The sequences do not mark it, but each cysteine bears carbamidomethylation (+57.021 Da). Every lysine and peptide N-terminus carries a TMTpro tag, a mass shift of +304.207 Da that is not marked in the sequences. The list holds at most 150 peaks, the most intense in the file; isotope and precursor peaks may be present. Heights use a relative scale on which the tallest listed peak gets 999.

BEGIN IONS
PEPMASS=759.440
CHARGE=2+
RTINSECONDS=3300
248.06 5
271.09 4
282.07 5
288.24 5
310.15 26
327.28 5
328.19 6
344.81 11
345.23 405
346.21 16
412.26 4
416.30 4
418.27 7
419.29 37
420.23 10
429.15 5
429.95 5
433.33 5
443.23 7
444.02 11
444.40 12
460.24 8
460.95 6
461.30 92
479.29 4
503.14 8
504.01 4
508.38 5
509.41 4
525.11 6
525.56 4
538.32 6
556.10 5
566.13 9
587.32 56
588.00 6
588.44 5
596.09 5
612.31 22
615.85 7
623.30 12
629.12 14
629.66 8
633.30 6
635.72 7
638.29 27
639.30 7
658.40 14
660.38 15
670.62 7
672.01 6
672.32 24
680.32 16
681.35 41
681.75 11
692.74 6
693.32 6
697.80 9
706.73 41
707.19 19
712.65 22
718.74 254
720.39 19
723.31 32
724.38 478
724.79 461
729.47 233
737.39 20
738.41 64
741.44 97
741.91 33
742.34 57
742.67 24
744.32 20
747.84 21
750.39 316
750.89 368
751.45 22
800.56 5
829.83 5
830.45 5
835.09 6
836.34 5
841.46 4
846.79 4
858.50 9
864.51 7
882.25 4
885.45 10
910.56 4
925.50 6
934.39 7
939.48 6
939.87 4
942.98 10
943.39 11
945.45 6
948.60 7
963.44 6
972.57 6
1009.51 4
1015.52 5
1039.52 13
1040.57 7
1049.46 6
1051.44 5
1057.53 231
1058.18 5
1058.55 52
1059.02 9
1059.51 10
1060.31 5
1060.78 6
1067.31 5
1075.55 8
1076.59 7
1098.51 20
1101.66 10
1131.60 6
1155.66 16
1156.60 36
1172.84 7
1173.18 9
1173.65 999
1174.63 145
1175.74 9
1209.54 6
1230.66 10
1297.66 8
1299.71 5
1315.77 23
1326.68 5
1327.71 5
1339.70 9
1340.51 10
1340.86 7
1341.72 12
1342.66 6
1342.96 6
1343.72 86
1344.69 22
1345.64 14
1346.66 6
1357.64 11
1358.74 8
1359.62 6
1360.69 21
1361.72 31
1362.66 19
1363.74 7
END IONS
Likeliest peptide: RPGSGVSLDGLR (prob. 99%)
Modifications: only the fixed ones | Chemical formula: C58[13C]7H113N19[15N]2O20 | Cleavages seen: 3 of 11 | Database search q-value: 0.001 | Source protein: Phosphoenolpyruvate carboxylase (ppc, A0A291Q9V6) | Protein positions: 736-747 | Organism: Streptomyces formicae | Observed mass: 1516.865 Da
Peak labels: 1173.65: b9+ | 345.23: y3+ | 750.89: precursor-H2O++ | 1057.53: y11+ | 1174.63: b9+ 13C | 741.44: b5-H2O+ or y7-H2O+ | 461.30: b1+ | 1343.72: b11+ | 1156.60: b9-NH3+ | 672.32: b11++ | 1315.77: a11+ | 1344.69: b11+ 13C

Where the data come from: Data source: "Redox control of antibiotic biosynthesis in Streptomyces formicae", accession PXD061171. Material from Streptomyces formicae was analysed. Conditions of this sample: material: whole-cell biomass; medium: SFM agar; time: 5 days growth. The enzyme used for digestion was trypsin. Setup: Orbitrap Eclipse, CID. Fragment masses are of low resolution, good to about 0.5 m/z.